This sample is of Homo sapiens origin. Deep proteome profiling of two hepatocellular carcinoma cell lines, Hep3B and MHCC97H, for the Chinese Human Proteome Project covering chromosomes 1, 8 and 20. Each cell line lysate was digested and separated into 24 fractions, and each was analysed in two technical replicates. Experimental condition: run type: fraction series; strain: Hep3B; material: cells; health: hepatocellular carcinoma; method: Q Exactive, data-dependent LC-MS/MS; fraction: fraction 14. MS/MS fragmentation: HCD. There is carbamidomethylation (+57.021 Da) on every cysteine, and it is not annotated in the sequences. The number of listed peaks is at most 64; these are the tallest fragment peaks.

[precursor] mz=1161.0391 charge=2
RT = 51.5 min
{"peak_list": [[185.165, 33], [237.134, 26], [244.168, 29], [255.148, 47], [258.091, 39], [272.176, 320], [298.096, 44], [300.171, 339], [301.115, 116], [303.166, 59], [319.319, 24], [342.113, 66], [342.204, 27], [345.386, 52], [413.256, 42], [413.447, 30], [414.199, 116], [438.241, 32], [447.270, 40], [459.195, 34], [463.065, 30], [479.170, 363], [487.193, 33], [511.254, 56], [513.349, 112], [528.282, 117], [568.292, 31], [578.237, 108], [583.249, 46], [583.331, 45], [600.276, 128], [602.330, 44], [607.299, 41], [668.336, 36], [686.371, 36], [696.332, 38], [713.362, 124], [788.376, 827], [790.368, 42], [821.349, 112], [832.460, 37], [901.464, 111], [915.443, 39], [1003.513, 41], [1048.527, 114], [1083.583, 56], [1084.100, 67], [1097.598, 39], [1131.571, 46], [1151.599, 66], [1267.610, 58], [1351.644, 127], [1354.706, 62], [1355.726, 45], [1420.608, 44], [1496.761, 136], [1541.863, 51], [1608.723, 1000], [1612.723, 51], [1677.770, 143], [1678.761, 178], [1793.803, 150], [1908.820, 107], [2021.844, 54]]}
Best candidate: WLLDGQPCSSEFLPIVHCY (0.99)
Monoisotopic mass: 2320.0657 Da | Precursor error: -0.9 ppm | Backbone bonds with an ion: 11 of 18 | Source protein: tRNA (guanine(37)-N(1))-methyltransferase (TRMT5, Q32P41) | Taxon: Homo sapiens | Neutral mass: 2320.064 Da
Assignments:
342.113	y2
479.170	y3
578.237	y4
788.376	y6
901.464	y7
1048.527	y8
1351.644	y11
1608.723	y13
1793.803	y15
1908.820	y16
300.171	b2
413.256	b3
528.282	b4
713.362	b6
1420.608	b12
696.332	b6-NH3
272.176	a2
237.134	internal VH
258.091	internal PC
298.096	internal HC
301.115	internal DGQ
342.204	internal LLD
414.199	internal LDGQ
447.270	internal PIVH
607.299	internal PIVHC